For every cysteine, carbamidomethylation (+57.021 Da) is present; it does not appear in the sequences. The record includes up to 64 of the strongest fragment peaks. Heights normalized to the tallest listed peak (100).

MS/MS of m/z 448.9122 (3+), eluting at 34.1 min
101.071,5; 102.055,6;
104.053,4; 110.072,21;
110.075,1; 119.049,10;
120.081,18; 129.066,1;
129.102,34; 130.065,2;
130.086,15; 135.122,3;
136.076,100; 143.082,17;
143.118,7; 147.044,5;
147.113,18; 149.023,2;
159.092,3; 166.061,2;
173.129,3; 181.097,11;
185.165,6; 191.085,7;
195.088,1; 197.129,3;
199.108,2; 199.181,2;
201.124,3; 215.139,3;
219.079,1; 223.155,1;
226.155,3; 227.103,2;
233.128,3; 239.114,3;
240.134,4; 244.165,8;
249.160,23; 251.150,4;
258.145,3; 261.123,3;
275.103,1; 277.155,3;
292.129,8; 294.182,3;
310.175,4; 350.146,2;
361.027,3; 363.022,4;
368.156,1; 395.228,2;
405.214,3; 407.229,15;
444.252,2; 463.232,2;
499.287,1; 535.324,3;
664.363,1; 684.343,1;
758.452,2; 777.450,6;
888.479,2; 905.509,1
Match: YLYQIEKPYK, almost certain
Molecular formula: C66H97N13O17 | Theoretical neutral mass: 1343.7125 Da | Mass error: +1.7 ppm | Explained intensity: 60% | Bond coverage: 8 of 9 | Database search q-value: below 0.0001 | Protein: Phosphatidylinositol 4-phosphate 3-kinase C2 domain-containing subunit alpha (Pik3c2a, Q61194) | Protein positions: 534-543 | Protein's organism: Mus musculus | Measured neutral mass: 1343.715 Da
Matched peaks: {"147.113": "y(1)", "310.175": "y(2)", "407.229": "y(3)", "535.324": "y(4)", "664.363": "y(5)", "777.450": "y(6)", "905.509": "y(7)", "277.155": "b(2)", "129.102": "y(1)-18", "130.086": "y(1)-17", "888.479": "y(7)-17", "444.252": "y(7)-18(2+)", "249.160": "a(2)", "226.155": "internal KP", "233.128": "internal PY-28", "240.134": "internal EK-18", "258.145": "internal EK", "261.123": "internal PY", "292.129": "internal YQ", "405.214": "internal LYQ", "499.287": "internal QIEK", "101.071": "Q immonium", "102.055": "E immonium", "136.076": "Y immonium"}

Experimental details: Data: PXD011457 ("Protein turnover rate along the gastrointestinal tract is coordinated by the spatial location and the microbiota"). Organism: Mus musculus. The sample: fraction: SAX fraction pH 3. Digestion: trypsin. Spectra were acquired by HCD fragmentation.